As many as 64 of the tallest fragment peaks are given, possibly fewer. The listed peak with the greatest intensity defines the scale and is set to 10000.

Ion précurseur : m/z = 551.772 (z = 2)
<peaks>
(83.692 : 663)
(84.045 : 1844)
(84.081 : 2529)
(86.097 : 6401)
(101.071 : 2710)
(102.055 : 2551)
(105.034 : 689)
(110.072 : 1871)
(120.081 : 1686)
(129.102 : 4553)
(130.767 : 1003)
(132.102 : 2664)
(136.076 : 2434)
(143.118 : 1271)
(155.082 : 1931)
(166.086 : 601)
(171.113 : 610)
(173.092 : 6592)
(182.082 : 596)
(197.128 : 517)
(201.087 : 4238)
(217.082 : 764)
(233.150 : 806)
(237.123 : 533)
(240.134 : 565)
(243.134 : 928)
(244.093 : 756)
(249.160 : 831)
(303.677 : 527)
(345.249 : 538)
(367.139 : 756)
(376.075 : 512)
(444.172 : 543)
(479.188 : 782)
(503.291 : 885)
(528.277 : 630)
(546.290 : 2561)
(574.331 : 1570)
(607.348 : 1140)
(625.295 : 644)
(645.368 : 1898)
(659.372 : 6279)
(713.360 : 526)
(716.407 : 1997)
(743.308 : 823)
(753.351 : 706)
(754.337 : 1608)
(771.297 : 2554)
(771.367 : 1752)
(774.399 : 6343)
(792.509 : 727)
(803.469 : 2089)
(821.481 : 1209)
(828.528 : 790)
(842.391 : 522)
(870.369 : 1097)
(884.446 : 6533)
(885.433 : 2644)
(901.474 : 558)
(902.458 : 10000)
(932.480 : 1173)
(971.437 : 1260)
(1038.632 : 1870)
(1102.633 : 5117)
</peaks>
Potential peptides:
1. AEQDIREEI, probability 99%
Mods: none
Formula: C45H75N13O19
Monoisotopic mass: 1101.5302 Da
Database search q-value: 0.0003
From protein: Translin (TSN, Q15631)
Neutral mass: 1101.529 Da
Peak identities: immonium E-H2O 84.045, immonium L/I 86.097, immonium Q 101.071, immonium E 102.055, y1 132.102, a2 173.092, b2 201.087, y2-H2O 243.134, int QD 244.093, b4 444.172, y4-H2O 528.277, y4 546.290, y5 659.372, b6 713.360, y6 774.399, y7-H2O 884.446, y7-NH3 885.433, y7 902.458, b8 971.437

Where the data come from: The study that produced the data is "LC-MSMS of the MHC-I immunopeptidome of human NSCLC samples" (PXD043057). Organism: Homo sapiens. Sample details: material: lung tumor tissue; clinical group: non-small cell lung carcinoma; extract: MHC class I immunoprecipitation (W6/32), eluted peptides. The experiment did not involve protease digestion of the sample. Acquisition instrument: orbitrap.